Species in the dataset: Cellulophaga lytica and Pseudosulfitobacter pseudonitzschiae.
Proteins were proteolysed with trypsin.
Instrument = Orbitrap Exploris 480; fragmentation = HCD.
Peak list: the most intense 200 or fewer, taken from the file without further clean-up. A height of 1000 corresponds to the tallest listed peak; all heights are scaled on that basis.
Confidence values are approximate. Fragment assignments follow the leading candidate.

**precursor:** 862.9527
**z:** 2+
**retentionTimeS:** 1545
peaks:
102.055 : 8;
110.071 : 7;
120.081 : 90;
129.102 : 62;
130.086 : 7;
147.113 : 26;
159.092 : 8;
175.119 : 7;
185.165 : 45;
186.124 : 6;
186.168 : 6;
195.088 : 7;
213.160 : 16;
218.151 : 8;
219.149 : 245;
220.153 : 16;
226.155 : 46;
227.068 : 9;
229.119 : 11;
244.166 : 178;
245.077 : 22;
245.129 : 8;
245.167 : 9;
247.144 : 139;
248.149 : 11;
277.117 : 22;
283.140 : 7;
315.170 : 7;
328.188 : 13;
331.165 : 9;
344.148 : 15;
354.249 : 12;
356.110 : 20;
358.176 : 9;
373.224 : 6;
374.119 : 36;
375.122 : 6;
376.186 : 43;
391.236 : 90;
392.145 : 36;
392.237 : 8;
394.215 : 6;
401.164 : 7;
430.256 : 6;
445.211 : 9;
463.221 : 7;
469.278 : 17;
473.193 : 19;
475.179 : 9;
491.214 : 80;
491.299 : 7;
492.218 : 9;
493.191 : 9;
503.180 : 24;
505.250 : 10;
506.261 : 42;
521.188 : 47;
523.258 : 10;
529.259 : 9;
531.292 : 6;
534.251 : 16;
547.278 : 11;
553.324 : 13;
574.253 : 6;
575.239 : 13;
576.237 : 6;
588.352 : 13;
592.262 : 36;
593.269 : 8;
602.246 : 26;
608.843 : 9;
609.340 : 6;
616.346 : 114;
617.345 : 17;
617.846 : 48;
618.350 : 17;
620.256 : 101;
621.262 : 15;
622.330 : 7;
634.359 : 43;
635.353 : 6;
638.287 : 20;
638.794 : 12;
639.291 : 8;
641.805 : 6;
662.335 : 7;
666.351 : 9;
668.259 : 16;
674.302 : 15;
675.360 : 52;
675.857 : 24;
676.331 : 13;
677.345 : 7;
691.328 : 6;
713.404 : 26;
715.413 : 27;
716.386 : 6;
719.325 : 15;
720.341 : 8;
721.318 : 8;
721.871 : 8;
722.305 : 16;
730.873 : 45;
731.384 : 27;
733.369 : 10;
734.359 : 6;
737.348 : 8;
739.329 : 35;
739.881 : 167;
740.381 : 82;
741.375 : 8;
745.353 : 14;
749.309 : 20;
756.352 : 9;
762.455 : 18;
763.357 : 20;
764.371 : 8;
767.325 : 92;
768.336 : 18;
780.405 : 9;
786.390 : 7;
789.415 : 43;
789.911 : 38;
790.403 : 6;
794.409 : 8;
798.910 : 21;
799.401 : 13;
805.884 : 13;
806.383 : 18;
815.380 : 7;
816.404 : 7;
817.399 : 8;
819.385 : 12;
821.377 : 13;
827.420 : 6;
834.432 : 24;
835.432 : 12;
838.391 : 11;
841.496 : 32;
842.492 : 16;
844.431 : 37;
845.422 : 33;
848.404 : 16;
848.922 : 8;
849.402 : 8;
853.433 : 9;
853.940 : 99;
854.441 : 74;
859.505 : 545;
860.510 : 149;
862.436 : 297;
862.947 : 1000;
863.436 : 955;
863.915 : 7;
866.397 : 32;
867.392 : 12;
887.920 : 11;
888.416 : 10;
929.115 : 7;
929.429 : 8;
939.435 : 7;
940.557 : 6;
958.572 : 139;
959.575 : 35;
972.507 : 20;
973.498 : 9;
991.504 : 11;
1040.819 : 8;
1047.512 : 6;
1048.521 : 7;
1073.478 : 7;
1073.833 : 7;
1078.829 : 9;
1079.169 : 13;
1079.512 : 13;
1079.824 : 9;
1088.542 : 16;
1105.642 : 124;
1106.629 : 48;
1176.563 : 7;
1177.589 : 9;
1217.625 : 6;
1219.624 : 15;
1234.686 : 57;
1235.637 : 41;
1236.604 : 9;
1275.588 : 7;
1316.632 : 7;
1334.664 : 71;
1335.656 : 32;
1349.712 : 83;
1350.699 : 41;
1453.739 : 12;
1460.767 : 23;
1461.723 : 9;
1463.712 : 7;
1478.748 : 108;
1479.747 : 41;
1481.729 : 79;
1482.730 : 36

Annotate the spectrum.
y1 +K 147.113
y2 +P 244.166
y3 +F 391.236
y4 +D 506.261
y5 +K 634.359
y6 +K 762.455
y7 +P 859.505
y7++ 430.256
y8 +V 958.572
y9 +F 1105.642
y9++ 553.324
y10 +E 1234.686
y10++ 617.846
y11 +D 1349.712
y11++ 675.360
y12 +E 1478.748
y12++ 739.881
y13++ +V 789.415
b2 +FV 247.144
b3 +E 376.186
b4 +D 491.214
b5 +E 620.256
b6 +F 767.325
b7 +V 866.397
b11 1334.664
b12 +F 1481.729
b12++ 741.375
y1-H2O 129.102
y1-NH3 130.086
y2-H2O 226.155
y3-H2O 373.224
y5-H2O 616.346
y7-H2O 841.496
y8-H2O 940.557
y10-H2O++ 608.843
y11-H2O++ 666.351
y12-NH3 1461.723
y12-H2O++ 730.873
y13-H2O++ 780.405
b3-H2O 358.176
b5-H2O 602.246
b6-H2O 749.309
b12-H2O 1463.712
a2 219.149
a4 463.221
a5 592.262
a6 739.329
a12 1453.739
prec-H2O++ 853.940
prec++ 862.947
int(ED-H2O) 227.068
int(VE) 229.119
int(ED) 245.077
int(FP) 245.129
int(EF) 277.117
int(VED) 344.148
int(PKK) 354.249
int(EDE-H2O) 356.110
int(EDE) 374.119
int(DEF) 392.145
int(PKKD) 469.278
int(EDEF) 521.188
imm E 102.055
imm F 120.081
a2 M+1 220.153
y2 M+1 245.167
b2 M+1 248.149
int(EDE) M+1 375.122
y3 M+1 392.237
b4 M+1 492.218
a5 M+1 593.269
y10-H2O++ M+1 609.340
y5-H2O M+1 617.345
y10++ M+1 618.350
b5 M+1 621.262
y11++ M+1 675.857
y12++ M+1 740.381
b6 M+1 768.336
y13++ M+1 789.911
y7-H2O M+1 842.492
prec-H2O++ M+1 854.441
y7 M+1 860.510
y8 M+1 959.575
b11 M+1 1335.656
y12 M+1 1479.747
b12 M+1 1482.730

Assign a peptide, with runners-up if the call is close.
FVEDEFVPKKDFPK (99%)

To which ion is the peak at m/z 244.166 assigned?
m/z 244.166 corresponds to y2, i.e. the last 2 residues (PK), charge 1+.

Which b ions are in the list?
b2, b3, b4, b5, b6, b7, b11 and b12.

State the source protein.
Large ribosomal subunit protein bL19 (rplS, F0RFA7, Cellulophaga lytica), residues 7 to 20.

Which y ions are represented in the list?
y1, y2, y3, y4, y5, y6, y7, y8, y9, y10, y11, y12 and y13.